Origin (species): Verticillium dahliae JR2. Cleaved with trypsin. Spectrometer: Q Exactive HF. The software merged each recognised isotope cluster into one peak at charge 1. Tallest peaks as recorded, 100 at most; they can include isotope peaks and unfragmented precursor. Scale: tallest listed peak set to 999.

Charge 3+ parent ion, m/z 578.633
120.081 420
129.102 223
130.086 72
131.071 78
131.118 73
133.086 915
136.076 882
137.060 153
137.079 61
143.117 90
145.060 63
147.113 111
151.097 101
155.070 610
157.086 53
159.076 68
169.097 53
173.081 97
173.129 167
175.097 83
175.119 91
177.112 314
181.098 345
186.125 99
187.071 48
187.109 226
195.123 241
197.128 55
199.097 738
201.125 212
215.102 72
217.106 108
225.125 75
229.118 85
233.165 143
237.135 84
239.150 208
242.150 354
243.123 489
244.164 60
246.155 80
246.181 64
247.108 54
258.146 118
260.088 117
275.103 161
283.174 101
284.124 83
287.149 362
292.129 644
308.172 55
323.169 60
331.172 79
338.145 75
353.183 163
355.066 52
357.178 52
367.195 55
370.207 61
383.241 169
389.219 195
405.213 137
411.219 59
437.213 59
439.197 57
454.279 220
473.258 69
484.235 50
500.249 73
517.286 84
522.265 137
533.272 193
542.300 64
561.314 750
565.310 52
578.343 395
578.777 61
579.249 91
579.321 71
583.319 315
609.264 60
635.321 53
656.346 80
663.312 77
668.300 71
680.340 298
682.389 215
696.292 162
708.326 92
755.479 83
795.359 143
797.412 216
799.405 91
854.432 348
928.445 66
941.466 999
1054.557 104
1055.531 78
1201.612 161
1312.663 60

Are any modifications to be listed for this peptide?
No, none.

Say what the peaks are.
y9 941.466
imm(Y) 136.076
b2 292.129
imm(F) 120.081
y8 854.432
y5 583.319
b5 680.340
y1-H2O 129.102
y4 454.279
y7 797.412
y6 682.389
internal-LQF 389.219
b4 533.272
y3 383.241
b2-NH3 275.103
y11 1201.612
b3 405.213
internal-ISG 258.146
internal-SGD 260.088
y1 147.113
y10 1054.557
y12-H2O++ 656.346
b5-NH3 663.312
internal-EAH 338.145
y1-NH3 130.086
y2 246.181
internal-QLQ 370.207
imm(Y) iso1 137.079
y12-NH3 1312.663
internal-VEAH 437.213
internal-AHV 308.172
y5-H2O 565.310

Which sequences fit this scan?
1. YQLQFISGDVEAHVK - 99%

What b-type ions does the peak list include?
b2, b3, b4 and b5.